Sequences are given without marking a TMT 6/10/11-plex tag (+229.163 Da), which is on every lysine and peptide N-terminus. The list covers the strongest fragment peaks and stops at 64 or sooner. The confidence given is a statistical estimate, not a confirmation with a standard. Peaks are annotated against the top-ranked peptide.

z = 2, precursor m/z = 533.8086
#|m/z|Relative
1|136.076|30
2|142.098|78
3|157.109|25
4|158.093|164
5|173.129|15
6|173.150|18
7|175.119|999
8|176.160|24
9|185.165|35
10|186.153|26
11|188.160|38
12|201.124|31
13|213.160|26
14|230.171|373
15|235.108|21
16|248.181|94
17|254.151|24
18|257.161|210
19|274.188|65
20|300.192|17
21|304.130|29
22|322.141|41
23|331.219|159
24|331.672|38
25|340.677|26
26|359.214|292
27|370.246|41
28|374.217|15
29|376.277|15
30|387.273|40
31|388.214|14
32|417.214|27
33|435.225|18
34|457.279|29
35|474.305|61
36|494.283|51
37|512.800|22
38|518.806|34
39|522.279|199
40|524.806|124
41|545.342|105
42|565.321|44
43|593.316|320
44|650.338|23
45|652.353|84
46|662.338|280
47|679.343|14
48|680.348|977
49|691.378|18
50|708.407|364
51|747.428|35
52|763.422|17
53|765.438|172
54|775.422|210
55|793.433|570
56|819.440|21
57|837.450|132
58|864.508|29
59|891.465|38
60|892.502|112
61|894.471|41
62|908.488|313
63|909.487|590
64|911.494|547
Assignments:
  175.119 y1 +R
  274.188 y2 +V
  387.273 y3 +L
  474.305 y4 +S
  545.342 y5 +A
  708.407 y6 +Y
  359.214 b1 +E
  522.279 b2 +Y
  593.316 b3 +A
  680.348 b4 +S
  793.433 b5 +L
  892.502 b6 +V
  157.109 y1-H2O
  158.093 y1-NH3
  257.161 y2-NH3
  370.246 y3-NH3
  457.279 y4-NH3
  691.378 y6-NH3
  662.338 b4-H2O
  775.422 b5-H2O
  331.219 a1
  494.283 a2
  565.321 a3
  652.353 a4
  765.438 a5
  864.508 a6
  524.806 parent-H2O++
  173.129 int SL-CO
  185.165 int LV-CO
  201.124 int SL
  213.160 int LV
  235.108 int YA
  300.192 int SLV
  304.130 int YAS-H2O
  322.141 int YAS
  435.225 int YASL
  136.076 imm Y
  230.171 intact tag
First choice: EYASLVR (very strong, 99%)
Chemical formula: C45[13C]4H80N11[15N]O14 | Theoretical neutral mass: 1065.6021 Da | Error: +0.5 ppm | Bonds covered: 6 of 6 | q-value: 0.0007 | Order not shown by the fragments: none

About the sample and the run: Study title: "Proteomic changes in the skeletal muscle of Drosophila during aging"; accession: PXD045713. The sample material stems from Drosophila melanogaster. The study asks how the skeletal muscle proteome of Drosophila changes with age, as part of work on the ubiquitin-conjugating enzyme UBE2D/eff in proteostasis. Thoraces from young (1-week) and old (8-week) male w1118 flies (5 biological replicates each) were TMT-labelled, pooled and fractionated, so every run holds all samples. Enzymatic digestion was performed using trypsin. The fragmentation method was HCD, and the measurements were made on Orbitrap Fusion.